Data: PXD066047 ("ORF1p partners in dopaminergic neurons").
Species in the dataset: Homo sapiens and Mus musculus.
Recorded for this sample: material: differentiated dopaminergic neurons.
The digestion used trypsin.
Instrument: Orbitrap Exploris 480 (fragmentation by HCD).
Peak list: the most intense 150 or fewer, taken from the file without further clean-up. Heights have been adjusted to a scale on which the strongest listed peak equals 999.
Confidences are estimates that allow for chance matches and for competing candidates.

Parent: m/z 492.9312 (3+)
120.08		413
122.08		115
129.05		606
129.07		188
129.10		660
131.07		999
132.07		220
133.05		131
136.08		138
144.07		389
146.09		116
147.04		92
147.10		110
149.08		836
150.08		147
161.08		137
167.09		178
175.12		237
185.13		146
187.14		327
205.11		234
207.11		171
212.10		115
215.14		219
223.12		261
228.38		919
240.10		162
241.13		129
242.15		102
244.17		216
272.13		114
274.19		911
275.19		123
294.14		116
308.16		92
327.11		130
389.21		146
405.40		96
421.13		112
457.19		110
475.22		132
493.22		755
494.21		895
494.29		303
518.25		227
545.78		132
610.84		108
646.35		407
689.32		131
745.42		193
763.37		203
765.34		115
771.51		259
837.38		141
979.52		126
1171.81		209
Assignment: QQLQSFVKEDVR
Confidence: very high
PTMs: none
Theoretical neutral mass: 1475.7732 Da
Precursor error: -1.0 ppm
Intensity explained: 21%
Cleavages seen: 8 of 11
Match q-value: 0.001
From protein: Arf-GAP with coiled-coil, ANK repeat and PH domain-containing protein 3 (ACAP3, Q96P50)
Organism: Homo sapiens
Precursor neutral mass: 1475.772 Da
Order taken from the database: L3-Q4, S5-F6
Marked peaks: 274.19: y2, 120.08: imm(F), 646.35: y5, 175.12: y1, 518.25: y4, 745.42: y6, 240.10: b2-NH3, 389.21: y3, 545.78: y9-NH3 2+, 979.52: y8, 275.19: y2 isotope, 610.84: y10 2+